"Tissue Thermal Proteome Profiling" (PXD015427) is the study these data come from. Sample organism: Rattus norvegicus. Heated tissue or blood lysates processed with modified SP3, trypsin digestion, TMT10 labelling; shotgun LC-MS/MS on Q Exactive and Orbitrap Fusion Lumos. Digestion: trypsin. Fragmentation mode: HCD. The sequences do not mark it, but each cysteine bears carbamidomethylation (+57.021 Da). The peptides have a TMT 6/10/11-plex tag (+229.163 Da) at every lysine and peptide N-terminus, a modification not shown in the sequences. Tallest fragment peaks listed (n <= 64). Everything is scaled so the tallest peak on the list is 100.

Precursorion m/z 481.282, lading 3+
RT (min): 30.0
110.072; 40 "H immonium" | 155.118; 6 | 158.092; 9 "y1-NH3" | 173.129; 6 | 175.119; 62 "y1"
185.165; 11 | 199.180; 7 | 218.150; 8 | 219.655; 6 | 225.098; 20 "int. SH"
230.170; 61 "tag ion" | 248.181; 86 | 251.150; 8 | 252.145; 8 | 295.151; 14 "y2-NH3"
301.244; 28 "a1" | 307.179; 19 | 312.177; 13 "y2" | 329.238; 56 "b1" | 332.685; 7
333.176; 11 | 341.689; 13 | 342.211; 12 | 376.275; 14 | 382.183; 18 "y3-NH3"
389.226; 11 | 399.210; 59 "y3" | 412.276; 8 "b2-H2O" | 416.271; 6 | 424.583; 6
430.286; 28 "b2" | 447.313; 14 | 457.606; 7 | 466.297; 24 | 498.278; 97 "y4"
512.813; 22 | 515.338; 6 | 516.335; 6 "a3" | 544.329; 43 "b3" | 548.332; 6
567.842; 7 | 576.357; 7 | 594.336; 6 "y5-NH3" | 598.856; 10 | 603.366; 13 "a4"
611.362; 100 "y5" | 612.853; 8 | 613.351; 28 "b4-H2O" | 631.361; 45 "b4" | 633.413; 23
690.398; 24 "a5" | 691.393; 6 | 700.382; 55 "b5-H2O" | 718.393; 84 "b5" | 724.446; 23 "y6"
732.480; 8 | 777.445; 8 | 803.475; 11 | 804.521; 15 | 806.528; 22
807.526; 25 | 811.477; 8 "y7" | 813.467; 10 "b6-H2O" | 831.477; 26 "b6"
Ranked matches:
1. VTNSSIIVSHR, probability 99%
Modifications: only the fixed ones | Molecular formula: C59[13C]4H109N18[15N]O19 | Calculated monoisotopic mass: 1440.8252 Da | Explained intensity: 67% | Bond coverage: 10 of 10 | Protein match: F-box only protein 6 (Fbxo6, Q923V4) | Protein positions: 241-251 | Protein's organism: Rattus norvegicus | Neutral mass: 1440.824 Da | Order taken from the database: none